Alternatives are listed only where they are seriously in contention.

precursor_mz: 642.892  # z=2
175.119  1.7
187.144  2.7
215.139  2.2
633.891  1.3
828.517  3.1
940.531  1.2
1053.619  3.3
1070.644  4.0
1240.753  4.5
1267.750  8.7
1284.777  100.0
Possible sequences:
1. TIIEVNGKRVR, strong
Molecular formula: C55H101N19O16
Calculated monoisotopic mass: 1283.7674 Da
Backbone bonds with an ion: 3 of 10
Source protein: Septin-7 (SEPTIN7, Q16181)
Organism: Homo sapiens
Labelled peaks: {"y1": 175.12, "a2": 187.14, "b2": 215.14, "p-H2O++": 633.89, "y7": 828.52, "y8-NH3": 940.53, "y9-NH3": 1053.62, "y9": 1070.64, "p": 1284.78}

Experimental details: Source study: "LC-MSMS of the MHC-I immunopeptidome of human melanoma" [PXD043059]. Sample organism: Homo sapiens. Recorded for this sample: extract: MHC class I immunoprecipitated peptides. Enzyme field: none; sample not digested. Data were collected on orbitrap.